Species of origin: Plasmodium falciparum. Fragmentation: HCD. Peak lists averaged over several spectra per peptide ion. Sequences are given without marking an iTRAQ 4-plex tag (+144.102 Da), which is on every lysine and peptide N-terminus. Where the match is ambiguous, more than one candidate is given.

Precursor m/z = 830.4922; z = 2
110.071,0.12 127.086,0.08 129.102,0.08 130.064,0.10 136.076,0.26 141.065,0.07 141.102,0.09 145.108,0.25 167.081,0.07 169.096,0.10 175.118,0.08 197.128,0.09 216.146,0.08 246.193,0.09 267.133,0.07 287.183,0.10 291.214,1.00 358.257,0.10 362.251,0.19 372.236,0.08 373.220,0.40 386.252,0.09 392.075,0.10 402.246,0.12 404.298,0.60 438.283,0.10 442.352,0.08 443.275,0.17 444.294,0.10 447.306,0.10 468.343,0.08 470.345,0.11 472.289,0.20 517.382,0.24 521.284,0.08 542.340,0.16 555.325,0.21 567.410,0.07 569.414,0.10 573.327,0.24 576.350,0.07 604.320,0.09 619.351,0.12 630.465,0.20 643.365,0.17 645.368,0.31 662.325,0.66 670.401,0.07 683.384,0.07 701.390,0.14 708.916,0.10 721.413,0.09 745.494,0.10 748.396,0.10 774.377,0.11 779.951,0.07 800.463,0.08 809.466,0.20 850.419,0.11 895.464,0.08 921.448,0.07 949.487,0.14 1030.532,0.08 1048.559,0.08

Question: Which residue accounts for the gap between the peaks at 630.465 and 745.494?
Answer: It works out to 115.029, which fits aspartate (D) (residue mass 115.027).

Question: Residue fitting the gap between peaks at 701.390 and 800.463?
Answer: Gap: 99.073 | Match: valine (V) | Residue mass: 99.068

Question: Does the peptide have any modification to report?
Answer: Nope.

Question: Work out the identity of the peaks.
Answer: 291.21 [y1], 404.30 [y2], 517.38 [y3], 630.47 [y4], 745.49 [y5], 373.22 [b2], 472.29 [b3], 701.39 [b5], 800.46 [b6], 555.33 [b4-18], 683.38 [b5-18], 444.29 [a3], 145.11 [tag ion]

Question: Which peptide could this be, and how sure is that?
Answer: IDVTQVDDLILK - firm